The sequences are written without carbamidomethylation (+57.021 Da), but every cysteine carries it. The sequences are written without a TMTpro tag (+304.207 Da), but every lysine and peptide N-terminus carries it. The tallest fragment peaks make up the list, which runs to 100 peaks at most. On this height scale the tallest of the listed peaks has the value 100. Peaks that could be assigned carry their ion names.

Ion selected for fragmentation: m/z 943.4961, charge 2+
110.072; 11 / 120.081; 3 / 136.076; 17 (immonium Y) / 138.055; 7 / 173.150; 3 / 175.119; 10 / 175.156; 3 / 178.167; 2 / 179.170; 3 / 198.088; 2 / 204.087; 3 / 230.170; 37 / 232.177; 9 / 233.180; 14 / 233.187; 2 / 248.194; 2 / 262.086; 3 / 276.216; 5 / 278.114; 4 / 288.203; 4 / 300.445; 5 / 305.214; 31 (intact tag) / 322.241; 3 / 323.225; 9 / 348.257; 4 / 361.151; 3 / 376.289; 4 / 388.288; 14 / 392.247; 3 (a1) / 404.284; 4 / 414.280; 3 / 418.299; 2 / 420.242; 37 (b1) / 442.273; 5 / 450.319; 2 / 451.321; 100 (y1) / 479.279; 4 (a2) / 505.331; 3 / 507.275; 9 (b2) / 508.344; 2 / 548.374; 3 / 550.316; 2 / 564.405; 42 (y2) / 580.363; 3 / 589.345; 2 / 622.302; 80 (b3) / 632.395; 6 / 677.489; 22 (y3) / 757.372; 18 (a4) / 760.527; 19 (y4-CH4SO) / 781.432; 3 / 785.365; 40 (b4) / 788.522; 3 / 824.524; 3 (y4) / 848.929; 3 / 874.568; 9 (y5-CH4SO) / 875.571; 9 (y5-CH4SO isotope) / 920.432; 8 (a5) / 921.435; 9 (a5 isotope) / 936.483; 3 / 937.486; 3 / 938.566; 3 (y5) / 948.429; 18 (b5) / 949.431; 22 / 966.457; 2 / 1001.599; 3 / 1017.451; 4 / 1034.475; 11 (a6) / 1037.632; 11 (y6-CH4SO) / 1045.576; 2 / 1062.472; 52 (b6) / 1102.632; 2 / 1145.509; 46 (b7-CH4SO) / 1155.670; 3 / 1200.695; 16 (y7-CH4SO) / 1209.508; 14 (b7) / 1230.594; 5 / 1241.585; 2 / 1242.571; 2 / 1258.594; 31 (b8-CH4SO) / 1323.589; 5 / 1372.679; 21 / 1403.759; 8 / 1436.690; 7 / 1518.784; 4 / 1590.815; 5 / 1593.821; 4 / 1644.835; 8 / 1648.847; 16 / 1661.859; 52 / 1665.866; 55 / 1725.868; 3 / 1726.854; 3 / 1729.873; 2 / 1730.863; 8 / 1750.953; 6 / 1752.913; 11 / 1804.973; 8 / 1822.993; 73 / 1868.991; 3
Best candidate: DSDYYNM[+15.9949]LLK
Posterior probability: 0.99
Mods: oxidation on M7
Elemental formula: C72[13C]14H134N14[15N]4O26S
Precursor error: -0.6 ppm
Cleavages seen: 9 of 9
Source protein: AP-2 complex subunit beta (AP2B1, P63010)
Precursor neutral mass: 1884.978 Da
Order taken from the database: none

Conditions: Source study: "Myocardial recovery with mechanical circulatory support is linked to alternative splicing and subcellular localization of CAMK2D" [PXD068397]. Sample organism: Homo sapiens. Enzyme: trypsin. Run on Q Exactive HF-X. The peak lists were processed by MaxQuant, which moves fragments of known charge to their 1+ m/z.